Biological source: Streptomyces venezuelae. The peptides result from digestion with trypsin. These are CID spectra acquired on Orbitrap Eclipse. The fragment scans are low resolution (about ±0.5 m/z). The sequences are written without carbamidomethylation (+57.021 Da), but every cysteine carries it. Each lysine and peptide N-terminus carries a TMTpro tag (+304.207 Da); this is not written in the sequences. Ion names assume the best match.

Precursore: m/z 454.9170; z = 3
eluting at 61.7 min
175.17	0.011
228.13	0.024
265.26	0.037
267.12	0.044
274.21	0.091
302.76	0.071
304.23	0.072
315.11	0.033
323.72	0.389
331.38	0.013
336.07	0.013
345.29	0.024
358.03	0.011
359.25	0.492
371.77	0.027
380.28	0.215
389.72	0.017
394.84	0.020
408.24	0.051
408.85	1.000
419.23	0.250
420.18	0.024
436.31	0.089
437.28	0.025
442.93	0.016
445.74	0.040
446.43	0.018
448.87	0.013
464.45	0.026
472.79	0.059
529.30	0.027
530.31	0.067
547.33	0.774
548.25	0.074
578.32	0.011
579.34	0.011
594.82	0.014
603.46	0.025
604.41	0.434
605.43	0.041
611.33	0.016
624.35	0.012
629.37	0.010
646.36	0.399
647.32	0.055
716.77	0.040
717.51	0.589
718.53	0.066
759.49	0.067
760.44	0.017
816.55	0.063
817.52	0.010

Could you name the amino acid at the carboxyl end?
R, arginine.

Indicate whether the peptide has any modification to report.
No, none.

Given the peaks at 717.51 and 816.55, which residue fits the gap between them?
Taking the difference yields 99.04, in agreement with valine (V), residue mass 99.07.

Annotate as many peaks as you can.
m/z 304.23: y2 +ER
m/z 419.23: y3 +D
m/z 547.33: y4 +Q
m/z 274.21: y4++
m/z 646.36: y5 +V
m/z 323.72: y5++
m/z 759.49: y6 +L
m/z 380.28: y6++
m/z 436.31: b1 +M
m/z 604.41: b3 +PA
m/z 717.51: b4 +L
m/z 359.25: b4++
m/z 816.55: b5 +V
m/z 408.85: b5++
m/z 472.79: b6++ +Q
m/z 529.30: y4-H2O
m/z 408.24: a1
m/z 420.18: y3 iso1
m/z 437.28: b1 iso1
m/z 548.25: y4 iso1
m/z 605.43: b3 iso1
m/z 647.32: y5 iso1
m/z 718.53: b4 iso1
m/z 760.44: y6 iso1
m/z 817.52: b5 iso1

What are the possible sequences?
MPALVQDER, high

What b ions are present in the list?
b1, b3, b4, b5 and b6.

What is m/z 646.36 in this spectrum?
That's y5 at m/z 646.36, in other words the last 5 residues (VQDER), charge 1+.